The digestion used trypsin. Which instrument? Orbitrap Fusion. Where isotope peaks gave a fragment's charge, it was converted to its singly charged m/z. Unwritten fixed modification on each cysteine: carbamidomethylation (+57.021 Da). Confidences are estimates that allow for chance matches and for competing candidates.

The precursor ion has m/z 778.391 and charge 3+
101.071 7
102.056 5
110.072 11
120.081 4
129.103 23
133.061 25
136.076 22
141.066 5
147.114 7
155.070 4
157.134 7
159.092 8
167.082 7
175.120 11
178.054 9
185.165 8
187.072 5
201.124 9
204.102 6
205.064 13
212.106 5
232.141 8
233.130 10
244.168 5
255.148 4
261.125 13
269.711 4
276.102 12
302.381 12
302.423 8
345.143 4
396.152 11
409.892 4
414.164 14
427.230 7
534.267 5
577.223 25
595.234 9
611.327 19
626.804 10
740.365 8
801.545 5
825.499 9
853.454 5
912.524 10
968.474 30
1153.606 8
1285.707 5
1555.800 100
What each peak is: 175.120 y1+ +R; 232.141 y2+ +G; 611.327 y5+ +HEI; 740.365 y6+ +E; 853.454 y7+ +L; 427.230 y7++; 968.474 y8+ +D; 205.064 b2+ +M(ox)G; 276.102 b3+ +A; 534.267 b10++; 626.804 b12++ +NA; 141.066 b2-CH4SO+; 396.152 internal EHE; 102.056 imm. E; 110.072 imm. H
Top candidate: M(ox)GAEAVHELLNAIDLEHEIGR
Assignment confidence: 0.99
Modified residues: oxidation on M1
Intensity explained: 28%
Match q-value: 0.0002
Measured neutral mass: 2332.151 Da
Order not shown by the fragments: M1-G2, E4-L10, N11-A12, H17-I19